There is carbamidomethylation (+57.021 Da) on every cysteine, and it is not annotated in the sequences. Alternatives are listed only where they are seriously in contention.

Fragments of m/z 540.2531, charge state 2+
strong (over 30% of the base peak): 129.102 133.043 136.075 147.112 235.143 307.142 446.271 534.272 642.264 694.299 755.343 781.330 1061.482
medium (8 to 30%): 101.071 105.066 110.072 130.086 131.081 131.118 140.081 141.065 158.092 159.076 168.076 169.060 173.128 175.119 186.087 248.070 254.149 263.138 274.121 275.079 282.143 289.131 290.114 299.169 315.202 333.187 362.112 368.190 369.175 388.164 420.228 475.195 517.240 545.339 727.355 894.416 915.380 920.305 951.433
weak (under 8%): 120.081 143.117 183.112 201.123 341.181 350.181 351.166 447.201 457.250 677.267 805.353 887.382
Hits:
#1 QGLSCNLCK: 99%
Mods: only the fixed ones
Cleavages seen: 8 of 8
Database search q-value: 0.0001
Source protein: Diacylglycerol kinase alpha (DGKA, P23743)
Protein positions: 231-239
Neutral mass: 1078.492 Da
Residues the ladder does not order: none
Ion assignments: 101.07 a1, 129.10 y1-H2O, 130.09 y1-NH3, 133.04 Imm-C(cam), 147.11 y1, 158.09 a2, 168.08 b2-H2O, 169.06 b2-NH3, 173.13 internal LS-CO, 183.11 internal LS-H2O, 186.09 b2, 201.12 internal LS, 248.07 internal SC, 274.12 internal LC, 275.08 internal CN, 282.14 b3-NH3, 289.13 y2-H2O, 290.11 y2-NH3, 299.17 b3, 307.14 y2, 362.11 internal SCN, 368.19 b4-H2O, 369.18 b4-NH3, 388.16 internal CNL, 420.23 y3, 475.20 internal LSCN, 517.24 y4-NH3, 534.27 y4, 642.26 b6-H2O, 677.27 y5-NH3, 694.30 y5, 755.34 b7-H2O, 781.33 y6, 894.42 y7, 915.38 b8-H2O, 951.43 y8

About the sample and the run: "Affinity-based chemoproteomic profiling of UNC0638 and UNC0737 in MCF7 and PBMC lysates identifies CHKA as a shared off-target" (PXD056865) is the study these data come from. Sample organism: Homo sapiens. Sample conditions: strain: peripheral blood mononuclear cells; material: whole cell lysate; extract: affinity pull-down on immobilised UNC0965 (biotinylated UNC0638). Digestion was done with trypsin. Instrument: Q Exactive. Fragment peaks have been charge-reduced to 1+ wherever their charge could be determined.